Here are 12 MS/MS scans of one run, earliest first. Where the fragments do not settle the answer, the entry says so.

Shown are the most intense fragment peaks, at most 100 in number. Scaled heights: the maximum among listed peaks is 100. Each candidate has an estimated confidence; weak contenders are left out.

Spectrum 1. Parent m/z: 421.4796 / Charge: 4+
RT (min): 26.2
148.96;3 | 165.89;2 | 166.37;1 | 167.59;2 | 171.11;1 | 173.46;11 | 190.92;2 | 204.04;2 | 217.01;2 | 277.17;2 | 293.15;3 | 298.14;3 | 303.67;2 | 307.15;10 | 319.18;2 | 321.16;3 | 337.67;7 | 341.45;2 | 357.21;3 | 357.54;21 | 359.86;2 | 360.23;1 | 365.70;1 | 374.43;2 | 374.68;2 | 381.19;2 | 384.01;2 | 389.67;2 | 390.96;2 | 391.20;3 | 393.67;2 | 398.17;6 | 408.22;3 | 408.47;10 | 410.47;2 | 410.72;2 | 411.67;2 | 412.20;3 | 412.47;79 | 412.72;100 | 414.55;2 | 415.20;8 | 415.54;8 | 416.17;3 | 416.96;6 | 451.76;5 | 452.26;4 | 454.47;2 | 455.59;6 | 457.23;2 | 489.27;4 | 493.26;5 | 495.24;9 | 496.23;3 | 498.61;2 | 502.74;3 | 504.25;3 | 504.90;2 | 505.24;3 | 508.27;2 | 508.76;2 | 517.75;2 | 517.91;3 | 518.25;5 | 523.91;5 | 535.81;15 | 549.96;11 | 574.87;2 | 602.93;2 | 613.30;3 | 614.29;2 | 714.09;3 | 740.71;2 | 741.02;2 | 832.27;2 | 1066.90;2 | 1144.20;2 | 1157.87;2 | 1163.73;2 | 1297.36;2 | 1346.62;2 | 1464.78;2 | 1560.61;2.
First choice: QATGPGTPAPAKPGPHAK
How sure: low
Measured neutral mass: 1681.889 Da
Peaks accounted for: {"303.67": "y6²⁺", "357.54": "y11³⁺", "451.76": "y9²⁺", "452.26": "y4", "535.81": "y11²⁺", "613.30": "b7"}

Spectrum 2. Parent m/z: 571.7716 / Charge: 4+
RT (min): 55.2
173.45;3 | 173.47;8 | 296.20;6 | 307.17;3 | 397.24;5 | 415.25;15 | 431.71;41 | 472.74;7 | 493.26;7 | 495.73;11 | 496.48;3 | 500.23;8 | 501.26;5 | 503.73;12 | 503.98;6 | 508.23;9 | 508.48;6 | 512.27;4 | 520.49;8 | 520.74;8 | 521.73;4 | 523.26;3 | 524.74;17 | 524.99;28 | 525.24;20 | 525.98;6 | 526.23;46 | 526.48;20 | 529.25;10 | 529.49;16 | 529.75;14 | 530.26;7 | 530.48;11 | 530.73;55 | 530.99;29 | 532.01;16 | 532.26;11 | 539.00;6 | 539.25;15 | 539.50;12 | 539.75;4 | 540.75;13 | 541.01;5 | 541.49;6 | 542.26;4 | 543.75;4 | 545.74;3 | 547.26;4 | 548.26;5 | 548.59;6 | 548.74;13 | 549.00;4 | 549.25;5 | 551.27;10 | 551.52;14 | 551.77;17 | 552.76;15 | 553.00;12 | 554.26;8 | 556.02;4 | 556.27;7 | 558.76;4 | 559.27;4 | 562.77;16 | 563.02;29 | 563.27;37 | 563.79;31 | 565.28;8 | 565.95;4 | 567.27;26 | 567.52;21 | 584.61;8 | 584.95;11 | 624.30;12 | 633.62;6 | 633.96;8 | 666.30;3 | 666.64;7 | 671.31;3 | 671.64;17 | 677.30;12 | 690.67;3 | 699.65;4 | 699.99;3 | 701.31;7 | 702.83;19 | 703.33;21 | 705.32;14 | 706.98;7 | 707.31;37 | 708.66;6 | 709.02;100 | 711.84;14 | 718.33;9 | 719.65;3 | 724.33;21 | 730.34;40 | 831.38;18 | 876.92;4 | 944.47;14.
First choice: LGTNM[+15.9949]YSASRPVETHMSATSK
How sure: fairly high
Measured neutral mass: 2283.057 Da
Stretches of unproven order: A8-R10, P11-E13, T14-H15, S17-K21
Peaks accounted for: {"431.71": "y8²⁺", "493.26": "y5", "501.26": "y14³⁺", "530.26": "y15³⁺", "540.75": "b10-NH3²⁺", "549.25": "b10²⁺", "554.26": "b15³⁺", "567.27": "prec-H2O⁴⁺", "567.52": "prec-NH3⁴⁺", "584.61": "y16³⁺", "584.95": "y16³⁺ isotope", "624.30": "y6", "633.62": "y17³⁺", "633.96": "y17³⁺ isotope", "671.64": "y18³⁺", "702.83": "b13-H2O²⁺", "703.33": "b13-H2O²⁺ isotope", "705.32": "y19³⁺", "711.84": "b13²⁺", "724.33": "y20³⁺"}

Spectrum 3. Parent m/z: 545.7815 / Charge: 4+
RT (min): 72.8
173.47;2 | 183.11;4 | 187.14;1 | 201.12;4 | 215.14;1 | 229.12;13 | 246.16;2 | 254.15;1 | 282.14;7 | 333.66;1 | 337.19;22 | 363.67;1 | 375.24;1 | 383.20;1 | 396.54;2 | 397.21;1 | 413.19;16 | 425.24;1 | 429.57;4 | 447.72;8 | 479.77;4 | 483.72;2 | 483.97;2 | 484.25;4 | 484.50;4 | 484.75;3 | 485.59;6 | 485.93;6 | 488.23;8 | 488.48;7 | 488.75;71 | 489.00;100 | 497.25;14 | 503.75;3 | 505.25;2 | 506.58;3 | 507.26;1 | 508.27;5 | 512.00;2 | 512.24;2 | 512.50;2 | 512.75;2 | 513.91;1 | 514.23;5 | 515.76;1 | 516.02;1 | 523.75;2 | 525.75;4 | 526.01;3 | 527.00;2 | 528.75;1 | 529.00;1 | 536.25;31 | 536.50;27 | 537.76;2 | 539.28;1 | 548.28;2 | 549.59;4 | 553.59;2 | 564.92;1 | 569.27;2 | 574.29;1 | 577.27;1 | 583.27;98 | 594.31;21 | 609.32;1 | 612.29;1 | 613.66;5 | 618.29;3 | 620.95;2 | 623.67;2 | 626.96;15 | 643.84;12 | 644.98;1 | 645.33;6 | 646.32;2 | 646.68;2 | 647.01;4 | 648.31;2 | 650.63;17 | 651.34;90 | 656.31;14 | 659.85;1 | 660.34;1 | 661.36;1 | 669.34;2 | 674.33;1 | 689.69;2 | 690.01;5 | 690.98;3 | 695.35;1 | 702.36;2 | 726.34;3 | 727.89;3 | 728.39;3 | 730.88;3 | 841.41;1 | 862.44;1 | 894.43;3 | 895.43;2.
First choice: LDPERDPAVTAEQVRQEAR
How sure: fairly high
Measured neutral mass: 2179.097 Da
Stretches of unproven order: L1-D2, P3-D6, P7-A8, T10-A11, E12-E17, A18-R19
Peaks accounted for: {"201.12": "a2", "229.12": "b2", "246.16": "y2", "363.67": "b6²⁺", "396.54": "y10³⁺", "429.57": "y11³⁺", "447.72": "b8²⁺", "485.59": "y13³⁺", "485.93": "y13³⁺ isotope", "488.75": "y17⁴⁺", "489.00": "y17⁴⁺ isotope", "497.25": "b9²⁺", "508.27": "y8²⁺", "574.29": "b11-H2O²⁺", "594.31": "y10²⁺", "643.84": "y11²⁺", "651.34": "y17³⁺", "726.34": "b6", "727.89": "y13²⁺", "728.39": "y13²⁺ isotope", "894.43": "b8"}

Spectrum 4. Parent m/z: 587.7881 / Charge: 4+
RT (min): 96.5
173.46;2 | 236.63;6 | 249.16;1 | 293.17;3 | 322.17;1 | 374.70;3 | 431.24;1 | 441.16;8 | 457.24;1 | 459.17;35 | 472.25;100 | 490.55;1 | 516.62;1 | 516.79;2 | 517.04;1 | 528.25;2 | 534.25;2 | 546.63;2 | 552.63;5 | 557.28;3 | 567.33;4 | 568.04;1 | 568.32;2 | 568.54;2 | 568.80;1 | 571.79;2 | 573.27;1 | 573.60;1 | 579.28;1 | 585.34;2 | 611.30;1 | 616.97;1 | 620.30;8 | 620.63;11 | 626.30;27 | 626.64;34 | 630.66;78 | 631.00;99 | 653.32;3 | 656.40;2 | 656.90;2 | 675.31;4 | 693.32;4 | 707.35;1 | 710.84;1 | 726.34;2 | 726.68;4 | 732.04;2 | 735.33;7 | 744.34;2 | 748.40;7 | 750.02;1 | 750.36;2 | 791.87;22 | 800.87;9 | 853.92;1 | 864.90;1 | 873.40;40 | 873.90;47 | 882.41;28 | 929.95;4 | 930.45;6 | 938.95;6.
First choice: EVDDPRKPNC[+57.0215]FELYIPNNK
How sure: fairly high
Measured neutral mass: 2347.123 Da
Stretches of unproven order: E1-V2, P5-E12, P16-K19
Peaks accounted for: {"236.63": "y4²⁺", "293.17": "y5²⁺", "374.70": "y6²⁺", "431.24": "y7²⁺", "441.16": "b4-H2O", "459.17": "b4", "472.25": "y4", "534.25": "b13³⁺", "585.34": "y5", "626.30": "b15³⁺", "626.64": "b15³⁺ isotope", "630.66": "y15³⁺", "631.00": "y15³⁺ isotope", "707.35": "y17³⁺", "735.33": "b12-H2O²⁺", "744.34": "b12²⁺", "748.40": "y6", "791.87": "b13-H2O²⁺", "800.87": "b13²⁺", "873.40": "b14-H2O²⁺", "873.90": "b14-H2O²⁺ isotope", "882.41": "b14²⁺", "929.95": "b15-H2O²⁺", "930.45": "b15-H2O²⁺ isotope", "938.95": "b15²⁺"}

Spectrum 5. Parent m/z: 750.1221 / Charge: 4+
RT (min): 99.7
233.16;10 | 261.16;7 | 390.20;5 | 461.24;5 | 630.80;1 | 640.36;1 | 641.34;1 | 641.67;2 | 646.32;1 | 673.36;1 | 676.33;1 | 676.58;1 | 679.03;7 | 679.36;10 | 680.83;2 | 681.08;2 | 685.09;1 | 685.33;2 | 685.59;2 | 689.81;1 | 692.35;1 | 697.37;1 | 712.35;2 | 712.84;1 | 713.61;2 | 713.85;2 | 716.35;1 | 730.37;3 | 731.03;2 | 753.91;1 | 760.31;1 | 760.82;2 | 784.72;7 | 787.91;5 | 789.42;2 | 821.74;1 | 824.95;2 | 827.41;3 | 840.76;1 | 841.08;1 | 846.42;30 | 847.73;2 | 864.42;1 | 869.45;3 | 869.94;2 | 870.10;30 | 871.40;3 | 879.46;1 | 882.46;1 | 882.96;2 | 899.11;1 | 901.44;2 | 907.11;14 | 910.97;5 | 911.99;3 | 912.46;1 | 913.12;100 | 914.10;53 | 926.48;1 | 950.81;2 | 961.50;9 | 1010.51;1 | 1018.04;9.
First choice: FIEAGQYNSHLYGTSVQSVREVAEQGK
How sure: fairly high
Measured neutral mass: 2996.459 Da
Stretches of unproven order: S9-L11, G13-A23, E24-K27
Peaks accounted for: {"233.16": "a2", "261.16": "b2", "390.20": "b3", "461.24": "b4", "630.80": "b11²⁺", "646.32": "b6", "685.09": "y25⁴⁺", "685.33": "y25⁴⁺ isotope", "685.59": "y25⁴⁺ 2nd isotope", "692.35": "y19³⁺", "730.37": "y20³⁺", "784.72": "y21³⁺", "787.91": "y15²⁺", "827.41": "y22³⁺", "846.42": "b23³⁺", "870.10": "y24³⁺", "913.12": "y25³⁺", "950.81": "y26³⁺"}

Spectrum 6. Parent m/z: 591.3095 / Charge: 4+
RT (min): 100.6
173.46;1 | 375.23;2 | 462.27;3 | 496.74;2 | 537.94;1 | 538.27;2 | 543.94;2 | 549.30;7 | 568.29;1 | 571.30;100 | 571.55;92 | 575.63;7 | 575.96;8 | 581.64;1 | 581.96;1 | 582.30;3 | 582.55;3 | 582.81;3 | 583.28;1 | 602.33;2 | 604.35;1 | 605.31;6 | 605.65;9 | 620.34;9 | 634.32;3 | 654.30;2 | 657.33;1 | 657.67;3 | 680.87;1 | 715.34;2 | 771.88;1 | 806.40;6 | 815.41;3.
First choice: LASLHASHTPPAMDLSIASSSLR
How sure: fairly high
Measured neutral mass: 2361.209 Da
Stretches of unproven order: L1-D14, S21-R23
Peaks accounted for: {"375.23": "y3", "462.27": "y4", "543.94": "b16³⁺", "549.30": "y5", "581.64": "b17³⁺", "602.33": "y6-H2O", "605.31": "b18³⁺", "605.65": "b18³⁺ isotope", "620.34": "y6", "634.32": "b19³⁺", "715.34": "b14²⁺", "771.88": "b15²⁺", "806.40": "b16-H2O²⁺", "815.41": "b16²⁺"}

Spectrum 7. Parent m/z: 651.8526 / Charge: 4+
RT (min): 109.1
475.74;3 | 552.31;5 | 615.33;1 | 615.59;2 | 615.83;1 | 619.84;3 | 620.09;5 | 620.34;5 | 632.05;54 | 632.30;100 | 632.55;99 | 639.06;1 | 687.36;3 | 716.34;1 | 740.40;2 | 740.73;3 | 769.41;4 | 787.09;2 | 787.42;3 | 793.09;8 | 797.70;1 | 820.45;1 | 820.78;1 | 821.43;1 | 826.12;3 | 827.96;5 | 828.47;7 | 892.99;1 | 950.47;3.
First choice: GAVASGHLQEPGTSVQTALLNRLER
How sure: fairly high
Measured neutral mass: 2603.381 Da
Stretches of unproven order: G1-A2, G6-Q9, P11-R25
Peaks accounted for: {"475.74": "b10²⁺", "552.31": "y15³⁺", "619.84": "y23⁴⁺", "620.09": "y23⁴⁺ isotope", "620.34": "y23⁴⁺ 2nd isotope", "740.40": "y20³⁺", "740.73": "y20³⁺ isotope", "769.41": "y21³⁺", "793.09": "y22³⁺", "821.43": "b9", "826.12": "y23³⁺", "827.96": "y15²⁺", "828.47": "y15²⁺ isotope", "950.47": "b10"}

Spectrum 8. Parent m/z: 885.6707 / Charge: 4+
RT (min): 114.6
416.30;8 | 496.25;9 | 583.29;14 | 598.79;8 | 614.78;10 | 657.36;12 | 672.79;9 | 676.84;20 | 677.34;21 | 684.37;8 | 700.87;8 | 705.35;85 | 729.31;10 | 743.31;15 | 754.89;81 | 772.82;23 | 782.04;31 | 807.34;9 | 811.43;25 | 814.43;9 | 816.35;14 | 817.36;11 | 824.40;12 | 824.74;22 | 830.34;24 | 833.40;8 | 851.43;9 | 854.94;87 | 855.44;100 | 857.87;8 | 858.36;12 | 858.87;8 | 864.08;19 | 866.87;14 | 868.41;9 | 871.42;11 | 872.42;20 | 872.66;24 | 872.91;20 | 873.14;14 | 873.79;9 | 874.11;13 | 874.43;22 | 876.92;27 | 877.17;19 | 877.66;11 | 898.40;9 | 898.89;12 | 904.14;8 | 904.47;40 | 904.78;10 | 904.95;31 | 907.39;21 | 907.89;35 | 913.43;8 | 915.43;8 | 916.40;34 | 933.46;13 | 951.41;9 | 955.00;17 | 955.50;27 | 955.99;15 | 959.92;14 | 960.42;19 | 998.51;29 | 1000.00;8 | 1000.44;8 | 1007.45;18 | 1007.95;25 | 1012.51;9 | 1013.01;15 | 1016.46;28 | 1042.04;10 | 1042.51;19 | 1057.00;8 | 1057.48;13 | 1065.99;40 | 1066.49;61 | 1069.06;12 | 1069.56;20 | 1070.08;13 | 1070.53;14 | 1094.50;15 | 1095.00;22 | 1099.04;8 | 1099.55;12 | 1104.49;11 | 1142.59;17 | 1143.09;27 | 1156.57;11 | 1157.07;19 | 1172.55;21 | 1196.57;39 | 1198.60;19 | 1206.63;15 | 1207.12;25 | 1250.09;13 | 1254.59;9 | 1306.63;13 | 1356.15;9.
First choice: RWPLMNDEGEDNSSTVSIVGRPVAVSC[+57.0215]SYTGR
How sure: high
Measured neutral mass: 3538.654 Da
Stretches of unproven order: R1-W2, P3-M5, N6-D7, G9-E10, P22-V23, A24-V25, Y29-R32
Peaks accounted for: {"496.25": "y4", "583.29": "y5", "598.79": "y11²⁺", "614.78": "b10²⁺", "676.84": "y12²⁺", "677.34": "y12²⁺ isotope", "684.37": "b5", "705.35": "y13²⁺", "729.31": "b12²⁺", "743.31": "y6", "754.89": "y14²⁺", "772.82": "b13²⁺", "782.04": "b21³⁺", "807.34": "b14-H2O²⁺", "811.43": "y15²⁺", "816.35": "b14²⁺", "830.34": "y7", "833.40": "y24³⁺", "854.94": "y16²⁺", "855.44": "y16²⁺ isotope", "857.87": "b15-H2O²⁺", "858.36": "b15-NH3²⁺", "866.87": "b15²⁺", "904.47": "y17²⁺", "907.39": "b16-H2O²⁺", "907.89": "b16-NH3²⁺", "913.43": "b7", "916.40": "b16²⁺", "951.41": "b17-NH3²⁺", "955.00": "y18²⁺", "955.50": "y18²⁺ isotope", "959.92": "b17²⁺", "960.42": "b17²⁺ isotope", "998.51": "y19²⁺", "1000.44": "y9", "1007.45": "b18-H2O²⁺", "1007.95": "b18-NH3²⁺", "1016.46": "b18²⁺", "1042.04": "y20²⁺", "1057.00": "b19-H2O²⁺", "1057.48": "b19-NH3²⁺", "1065.99": "b19²⁺", "1066.49": "y30³⁺", "1094.50": "b20²⁺", "1095.00": "b20²⁺ isotope", "1099.04": "y21²⁺", "1099.55": "y21²⁺ isotope", "1156.57": "y22²⁺", "1157.07": "y22²⁺ isotope", "1172.55": "b21²⁺", "1196.57": "y11"}

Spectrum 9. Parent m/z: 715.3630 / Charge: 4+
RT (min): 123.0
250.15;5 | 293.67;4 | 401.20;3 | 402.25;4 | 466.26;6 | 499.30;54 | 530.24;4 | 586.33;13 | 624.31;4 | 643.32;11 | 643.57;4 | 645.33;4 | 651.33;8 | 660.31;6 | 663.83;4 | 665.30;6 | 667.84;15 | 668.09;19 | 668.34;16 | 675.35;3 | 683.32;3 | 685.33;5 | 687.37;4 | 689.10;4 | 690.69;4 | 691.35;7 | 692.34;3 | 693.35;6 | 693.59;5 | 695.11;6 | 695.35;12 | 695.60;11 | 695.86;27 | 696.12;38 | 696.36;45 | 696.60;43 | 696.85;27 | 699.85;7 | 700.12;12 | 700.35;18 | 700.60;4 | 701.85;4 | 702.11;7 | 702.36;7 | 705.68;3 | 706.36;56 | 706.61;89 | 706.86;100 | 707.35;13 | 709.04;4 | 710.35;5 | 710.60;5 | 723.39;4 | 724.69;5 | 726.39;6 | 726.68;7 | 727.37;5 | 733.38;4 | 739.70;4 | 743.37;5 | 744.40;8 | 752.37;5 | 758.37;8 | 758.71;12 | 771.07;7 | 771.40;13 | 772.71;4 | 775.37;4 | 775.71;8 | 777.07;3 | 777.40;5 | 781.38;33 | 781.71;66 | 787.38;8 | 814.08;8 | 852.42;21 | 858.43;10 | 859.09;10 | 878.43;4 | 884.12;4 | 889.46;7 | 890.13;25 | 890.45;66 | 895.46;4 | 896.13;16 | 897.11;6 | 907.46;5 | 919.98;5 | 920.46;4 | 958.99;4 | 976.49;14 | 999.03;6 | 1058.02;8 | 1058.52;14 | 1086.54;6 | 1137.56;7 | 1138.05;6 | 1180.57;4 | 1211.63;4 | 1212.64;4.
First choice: ATLDEIQTVHSEYHTLLYGTSPLNR
How sure: high
Measured neutral mass: 2857.423 Da
Stretches of unproven order: A1-T2, T8-L17, L23-R25
Peaks accounted for: {"250.15": "y4²⁺", "293.67": "y5²⁺", "401.20": "b4", "402.25": "y3", "499.30": "y4", "530.24": "b5", "586.33": "y5", "643.32": "b6", "651.33": "b17³⁺", "687.37": "y6", "705.68": "b18³⁺", "724.69": "b19³⁺", "726.39": "y7-H2O", "727.37": "y7-NH3", "744.40": "y7", "758.37": "b20³⁺", "758.71": "b20³⁺ isotope", "771.40": "b7", "777.07": "y20³⁺", "777.40": "y20³⁺ isotope", "787.38": "b21³⁺", "858.43": "y22³⁺", "889.46": "y8-H2O", "890.45": "y8-NH3", "896.13": "y23³⁺", "907.46": "y8", "976.49": "b17²⁺", "1058.02": "b18²⁺", "1058.52": "b18²⁺ isotope", "1086.54": "b19²⁺", "1180.57": "b21²⁺"}

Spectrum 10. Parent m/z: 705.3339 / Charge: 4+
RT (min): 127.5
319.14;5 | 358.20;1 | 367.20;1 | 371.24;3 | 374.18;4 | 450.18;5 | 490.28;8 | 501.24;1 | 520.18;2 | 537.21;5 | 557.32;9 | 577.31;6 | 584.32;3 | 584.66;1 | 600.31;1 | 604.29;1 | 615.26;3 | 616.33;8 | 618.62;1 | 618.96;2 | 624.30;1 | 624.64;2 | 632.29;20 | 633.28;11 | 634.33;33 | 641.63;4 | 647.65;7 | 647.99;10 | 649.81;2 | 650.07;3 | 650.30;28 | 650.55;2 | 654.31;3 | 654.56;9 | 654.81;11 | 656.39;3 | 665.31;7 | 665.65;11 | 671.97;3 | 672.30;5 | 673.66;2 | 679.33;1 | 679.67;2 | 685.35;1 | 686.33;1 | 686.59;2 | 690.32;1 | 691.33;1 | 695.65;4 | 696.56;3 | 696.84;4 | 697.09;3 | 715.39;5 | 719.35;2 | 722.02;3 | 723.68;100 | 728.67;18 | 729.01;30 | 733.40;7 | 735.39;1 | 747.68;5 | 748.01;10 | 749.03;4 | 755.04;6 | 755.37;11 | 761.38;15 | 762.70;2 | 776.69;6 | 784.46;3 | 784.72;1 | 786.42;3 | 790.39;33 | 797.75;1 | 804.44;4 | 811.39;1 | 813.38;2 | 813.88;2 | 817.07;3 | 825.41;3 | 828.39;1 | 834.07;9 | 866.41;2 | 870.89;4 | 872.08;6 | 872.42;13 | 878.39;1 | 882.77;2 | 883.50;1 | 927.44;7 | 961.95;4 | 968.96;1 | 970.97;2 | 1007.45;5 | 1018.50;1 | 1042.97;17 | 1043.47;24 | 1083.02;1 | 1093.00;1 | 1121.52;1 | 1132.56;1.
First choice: GFNMSIPMPGHPVNFSDVTMEQARR
How sure: fairly high
Measured neutral mass: 2817.306 Da
Stretches of unproven order: G1-F2, P9-H11, P12-F15, S16-R25
Peaks accounted for: {"319.14": "b3", "450.18": "b4", "520.18": "b5-NH3", "537.21": "b5", "632.29": "b6-H2O", "647.65": "y17³⁺", "647.99": "y17³⁺ isotope", "650.30": "b6", "654.31": "y23⁴⁺", "654.56": "y23⁴⁺ isotope", "654.81": "y23⁴⁺ 2nd isotope", "691.33": "y18³⁺", "723.68": "y19³⁺", "761.38": "y20³⁺", "813.88": "b15²⁺", "825.41": "y14²⁺", "834.07": "y22³⁺", "872.08": "y23³⁺", "872.42": "y23³⁺ isotope", "878.39": "b8", "970.97": "y17²⁺", "1132.56": "y20-H2O²⁺"}
Likely co-fragmented peptide: NDLIHAEEGEDRFVDLC[+57.0215]AVGSPFAR, 4+, precursor 705.09. Ions: y4 490.28, y5 577.31, y6 634.33, y7 733.40, y8 804.44

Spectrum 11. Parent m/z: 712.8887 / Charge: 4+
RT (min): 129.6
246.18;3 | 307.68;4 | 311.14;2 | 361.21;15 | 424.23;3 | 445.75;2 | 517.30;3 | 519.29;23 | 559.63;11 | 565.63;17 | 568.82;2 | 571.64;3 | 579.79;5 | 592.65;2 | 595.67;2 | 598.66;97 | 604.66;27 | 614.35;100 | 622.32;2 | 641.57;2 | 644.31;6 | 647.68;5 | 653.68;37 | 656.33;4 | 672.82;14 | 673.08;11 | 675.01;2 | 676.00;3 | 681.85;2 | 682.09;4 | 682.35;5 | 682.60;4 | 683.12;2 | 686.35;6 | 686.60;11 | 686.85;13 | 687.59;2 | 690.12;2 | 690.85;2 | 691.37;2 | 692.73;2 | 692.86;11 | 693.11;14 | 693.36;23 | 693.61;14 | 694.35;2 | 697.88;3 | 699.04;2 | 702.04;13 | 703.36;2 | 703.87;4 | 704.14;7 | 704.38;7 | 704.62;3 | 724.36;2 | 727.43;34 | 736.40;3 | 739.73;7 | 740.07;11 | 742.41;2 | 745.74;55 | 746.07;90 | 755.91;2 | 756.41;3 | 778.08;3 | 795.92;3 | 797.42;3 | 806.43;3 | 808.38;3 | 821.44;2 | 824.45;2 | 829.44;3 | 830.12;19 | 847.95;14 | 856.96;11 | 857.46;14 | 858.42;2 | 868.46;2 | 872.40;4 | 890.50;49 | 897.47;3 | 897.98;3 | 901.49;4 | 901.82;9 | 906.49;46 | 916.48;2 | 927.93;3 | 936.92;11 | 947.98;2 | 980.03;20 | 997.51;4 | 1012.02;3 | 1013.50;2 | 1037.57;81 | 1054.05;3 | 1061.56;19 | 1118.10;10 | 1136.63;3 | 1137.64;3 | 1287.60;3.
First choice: KVPSSLQTKPSDLETTVFYIPGVDVK
How sure: fairly high
Measured neutral mass: 2847.526 Da
Stretches of unproven order: K1-E14, G22-V23
Peaks accounted for: {"246.18": "y2", "307.68": "y6²⁺", "311.14": "int FY", "361.21": "y3", "424.23": "int FYI", "445.75": "y8²⁺", "517.30": "y5", "519.29": "y9²⁺", "568.82": "y10²⁺", "571.64": "b16³⁺", "604.66": "b17³⁺", "614.35": "y6", "653.68": "b18³⁺", "727.43": "y7", "745.74": "b20³⁺", "746.07": "b20³⁺ isotope", "755.91": "b14²⁺", "756.41": "b14²⁺ isotope", "778.08": "b21³⁺", "806.43": "b15²⁺", "824.45": "b8-NH3", "830.12": "b23³⁺", "847.95": "b16-H2O²⁺", "856.96": "b16²⁺", "857.46": "b16²⁺ isotope", "868.46": "b24³⁺", "890.50": "y8", "897.98": "b17-NH3²⁺", "901.49": "b25³⁺", "901.82": "b25³⁺ isotope", "906.49": "b17²⁺", "980.03": "b18²⁺", "1037.57": "y9", "1061.56": "b19²⁺", "1118.10": "b20²⁺", "1136.63": "y10", "1137.64": "y10 isotope"}

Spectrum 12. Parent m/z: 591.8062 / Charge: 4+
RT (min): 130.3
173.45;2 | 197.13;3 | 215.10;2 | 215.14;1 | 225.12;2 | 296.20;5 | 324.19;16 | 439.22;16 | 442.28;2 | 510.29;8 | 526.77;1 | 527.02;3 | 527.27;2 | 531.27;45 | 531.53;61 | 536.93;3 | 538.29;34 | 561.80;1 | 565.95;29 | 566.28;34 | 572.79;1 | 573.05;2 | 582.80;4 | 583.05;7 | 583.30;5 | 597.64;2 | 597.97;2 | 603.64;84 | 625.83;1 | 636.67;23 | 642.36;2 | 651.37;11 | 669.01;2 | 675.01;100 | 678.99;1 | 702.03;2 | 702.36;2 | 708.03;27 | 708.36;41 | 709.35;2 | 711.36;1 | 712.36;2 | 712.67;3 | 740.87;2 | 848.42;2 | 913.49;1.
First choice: EIVDVISQTEEGFIREDTRK
How sure: fairly high
Measured neutral mass: 2363.196 Da
Stretches of unproven order: E1-I2, T9-E10, E11-K20
Peaks accounted for: {"215.10": "int VD", "215.14": "a2", "225.12": "b2-H2O", "324.19": "b3-H2O", "439.22": "b4-H2O", "531.27": "y18⁴⁺", "531.53": "y18⁴⁺ isotope", "536.93": "y13³⁺", "538.29": "b5-H2O", "565.95": "y14³⁺", "566.28": "y14³⁺ isotope", "603.64": "y15³⁺", "625.83": "y10²⁺", "636.67": "y16³⁺", "651.37": "b6-H2O", "675.01": "y17³⁺", "708.03": "y18³⁺", "708.36": "y18³⁺ isotope", "740.87": "y12²⁺", "848.42": "y14²⁺"}

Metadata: The biological material was derived from Mus musculus. Cross-linking mass spectrometry with the MS-cleavable cross-linker DSSO was used to map protein-protein interactions and complex architecture in synaptosome and microsome fractions from mouse hippocampus and cerebellum. Each preparation was fractionated by strong cation exchange and the later, higher-charged fractions were analysed by LC-MS. Recorded for this sample: run type: fraction series; strain: C57BL/6; material: hippocampus; extract: synaptosome fraction; treatment: DSSO cross-linking; fraction: SCX fraction 17. Digestion enzyme: trypsin. Mass spectrometer LTQ Orbitrap Elite, fragmentation CID.